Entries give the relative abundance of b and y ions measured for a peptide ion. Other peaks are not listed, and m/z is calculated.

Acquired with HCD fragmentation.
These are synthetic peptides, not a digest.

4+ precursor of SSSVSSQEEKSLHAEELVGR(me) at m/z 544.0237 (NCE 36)
175.071	51	b2
189.135	9	y1
246.156	22	y2
345.224	25	y3
458.309	33	y4
462.749	37	y8^2
562.807	19	y10^2
575.964	22	y15^3
587.351	37	y5
604.974	84	y16^3
626.854	38	y11^2
637.997	6	y17^3
667.008	8	y18^3
691.375	39	y12^2
716.394	68	y6
755.897	46	y13^2
787.431	99	y7
819.926	16	y14^2
863.442	32	y15^2
906.958	100	y16^2
924.490	52	y8
1037.574	19	y9
1124.606	33	y10

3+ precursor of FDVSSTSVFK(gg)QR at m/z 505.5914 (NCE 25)
175.119	6	y1
263.103	45	b2
273.161	3	y3^2
303.178	21	y2
346.696	26	y4^2
362.171	7	b3
396.230	7	y5^2
439.746	4	y6^2
449.203	4	b4
490.270	8	y7^2
533.786	15	y8^2
536.235	2	b5
545.315	42	y3
577.302	33	y9^2
626.836	44	y10^2
684.349	18	y11^2
692.384	100	y4
724.315	5	b7
791.452	20	y5
823.383	2	b8
878.484	24	y6
979.532	10	y7
1066.564	9	y8
1153.596	7	y9

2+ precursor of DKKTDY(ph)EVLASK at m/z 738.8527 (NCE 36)
147.113	41	y1
234.145	100	y2
244.129	24	b2
305.182	76	y3
372.224	15	b3
416.168	1	b6^2
418.266	47	y4
473.272	10	b4
480.689	12	b7^2
517.334	16	y5
530.223	15	b8^2
586.765	5	b9^2
588.299	12	b5
617.292	37	y10^2
622.284	2	b10^2
681.339	31	y11^2
831.328	3	b6
889.407	18	y7
960.371	18	b7
1004.434	22	y8
1059.439	30	b8
1105.481	63	y9
1172.523	17	b9
1233.576	13	y10
1243.561	14	b10

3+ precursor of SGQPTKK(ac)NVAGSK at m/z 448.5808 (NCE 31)
145.061	23	b2
147.113	8	y1
234.145	6	y2
273.119	11	b3
291.166	14	y3
362.203	23	y4
437.261	13	y8^2
461.272	6	y5
487.785	19	y9^2
536.311	100	y10^2
575.315	10	y6
628.852	2	y12^2
745.420	16	y7
873.515	12	y8
883.463	2	b8
974.563	10	y9
1071.616	2	y10

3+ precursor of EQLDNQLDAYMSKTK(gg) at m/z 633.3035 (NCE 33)
258.108	18	b2
261.156	19	y1
354.689	2	y5^2
362.203	47	y2
371.193	5	b3
486.219	6	b4
490.298	31	y3
577.330	100	y4
600.262	9	b5
649.824	2	y10^2
708.371	97	y5
728.321	30	b6
764.359	2	y12^2
841.405	2	b7
871.434	42	y6
942.471	22	y7
956.432	6	b8
1027.469	7	b9
1057.498	31	y8
1170.582	8	y9

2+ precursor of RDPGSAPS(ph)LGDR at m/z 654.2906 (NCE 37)
175.119	79	y1
272.135	100	b2
290.146	2	y2
347.167	6	y3
362.655	1	y6^2
426.210	2	b4
460.251	13	y4
509.721	2	b10^2
513.242	8	b5
584.279	40	b6
681.331	2	b7

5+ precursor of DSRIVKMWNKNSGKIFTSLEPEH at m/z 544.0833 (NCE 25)
156.077	47	y1
191.590	16	y3^2
285.119	6	y2
312.653	11	y5^2
356.169	3	y6^2
382.172	100	y3
508.771	8	b8^2
511.215	33	y4
571.320	8	b5
586.654	5	b15^3
624.299	16	y5
629.840	17	b10^2
635.677	10	b16^3
669.359	17	b17^3
672.843	8	y12^2
673.332	26	y17^3
698.370	75	b18^3
711.331	14	y6
729.865	27	y13^2
730.377	27	b12^2
736.065	50	b19^3
779.079	14	b20^3

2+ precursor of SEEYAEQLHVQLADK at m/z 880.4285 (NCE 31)
147.113	23	y1
217.082	85	b2
262.140	34	y2
333.177	39	y3
346.124	100	b3
446.261	21	y4
509.188	15	b4
574.320	29	y5
580.225	15	b5
626.338	9	y11^2
673.388	38	y6
707.870	22	y12^2
709.268	9	b6
810.447	51	y7
837.326	11	b7
923.531	34	y8
950.410	16	b8
1051.589	27	y9
1087.469	27	b9
1180.632	45	y10
1186.537	14	b10
1251.669	53	y11
1314.596	25	b11
1414.733	13	y12
1427.680	12	b12
1498.717	12	b13

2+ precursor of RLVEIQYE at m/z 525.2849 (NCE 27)
148.060	28	y1
306.197	4	b5^2
311.124	50	y2
369.261	5	b3
370.227	2	b6^2
439.182	2	y3
498.303	33	b4
611.388	33	b5
739.446	100	b6
902.509	19	b7

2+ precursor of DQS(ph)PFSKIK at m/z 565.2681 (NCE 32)
147.113	37	y1
244.093	44	b2
260.197	19	y2
360.226	15	y6^2
388.292	10	y3
411.091	19	b3
443.725	3	y7^2
475.324	27	y4
622.392	15	y5
655.212	1	b5
719.445	100	y6
870.339	2	b7
886.443	16	y7
983.423	3	b8

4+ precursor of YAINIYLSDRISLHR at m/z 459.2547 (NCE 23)
175.119	2	y1
235.108	7	b2
348.192	3	b3
366.212	5	y9^3
391.243	2	y6^2
420.567	4	y10^3
448.757	4	y7^2
462.235	17	b4
492.273	54	y8^2
533.970	5	y13^3
548.815	100	y9^2
575.319	19	b5
630.346	35	y10^2
686.888	8	y11^2
738.382	5	b6
743.910	9	y12^2

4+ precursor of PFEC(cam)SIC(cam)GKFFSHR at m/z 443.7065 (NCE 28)
175.119	15	y1
245.128	6	b2
312.178	7	y2
346.836	6	y8^3
347.177	7	y5^2
374.171	13	b3
399.210	12	y3
411.224	4	y6^2
439.735	12	y7^2
466.885	2	y11^3
519.751	100	y8^2
534.202	10	b4
540.236	2	b9^2
546.278	14	y4
558.922	2	y13^3
576.293	11	y9^2
619.809	7	y10^2
621.234	17	b5
693.347	23	y5
699.824	7	y11^2
821.442	4	y6
878.463	4	y7

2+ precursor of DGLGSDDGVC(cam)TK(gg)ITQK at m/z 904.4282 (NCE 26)
147.113	8	y1
173.056	4	b2
275.171	14	y2
286.140	14	b3
343.161	12	b4
376.219	68	y3
430.193	7	b5
489.303	28	y4
545.220	11	b6
660.247	13	b7
689.835	5	y11^2
717.269	9	b8
731.441	20	y5
733.351	22	y12^2
761.862	77	y13^2
816.337	19	b9
818.404	25	y14^2
831.375	5	b15^2
832.489	25	y6
846.915	33	y15^2
976.368	8	b10
992.519	100	y7
1091.588	16	y8
1148.609	49	y9
1263.636	30	y10
1319.553	11	b12
1378.663	27	y11
1432.637	23	b13
1465.695	13	y12
1522.717	20	y13
1533.685	7	b14